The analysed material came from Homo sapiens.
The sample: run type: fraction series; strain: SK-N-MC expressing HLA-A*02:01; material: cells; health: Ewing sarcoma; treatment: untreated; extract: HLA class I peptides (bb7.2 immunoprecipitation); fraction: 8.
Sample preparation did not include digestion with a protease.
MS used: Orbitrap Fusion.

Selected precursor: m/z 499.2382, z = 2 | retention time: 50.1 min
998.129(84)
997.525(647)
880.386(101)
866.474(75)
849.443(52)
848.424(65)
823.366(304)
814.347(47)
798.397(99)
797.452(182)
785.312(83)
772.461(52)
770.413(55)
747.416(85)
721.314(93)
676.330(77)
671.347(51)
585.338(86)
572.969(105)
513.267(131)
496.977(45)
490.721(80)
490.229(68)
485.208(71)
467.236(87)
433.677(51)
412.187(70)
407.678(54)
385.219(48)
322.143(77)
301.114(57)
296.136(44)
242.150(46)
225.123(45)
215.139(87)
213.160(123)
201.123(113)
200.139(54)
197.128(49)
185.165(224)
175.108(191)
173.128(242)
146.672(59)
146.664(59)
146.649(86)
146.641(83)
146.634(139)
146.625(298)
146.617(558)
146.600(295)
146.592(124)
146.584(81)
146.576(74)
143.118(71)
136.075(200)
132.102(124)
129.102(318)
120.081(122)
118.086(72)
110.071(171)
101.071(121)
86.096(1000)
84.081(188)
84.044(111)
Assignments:
m/z 118.09: y_1 +V
m/z 175.11: y_2 +G
m/z 322.14: y_3 +M[+15.9949]
m/z 485.21: y_4 +Y
m/z 785.31: y_7 +DGQ
m/z 213.16: b_2 +IV
m/z 513.27: b_5 +DGQ
m/z 676.33: b_6 +Y
m/z 823.37: b_7 +M[+15.9949]
m/z 880.39: b_8 +G
m/z 721.31: y_7-CH4SO
m/z 185.17: a_2
m/z 467.24: precursor-CH4SO++
m/z 490.23: precursor-H2O++
m/z 490.72: precursor-NH3++
m/z 301.11: DGQ internal
m/z 84.04: imm(Q-NH3)
m/z 86.10: imm(L/I)
m/z 101.07: imm(Q)
m/z 136.08: imm(Y)
Top candidate: IVDGQYM[+15.9949]GV
ID confidence: 0.99
Modified residues: oxidation on M7
Chemical formula: C43H68N10O15S
Calculated monoisotopic mass: 996.4586 Da
Error: +3.2 ppm
Explained intensity: 37%
Cleavages seen: 5 of 8
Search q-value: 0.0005
Order not shown by the fragments: I1-V2, D3-Q5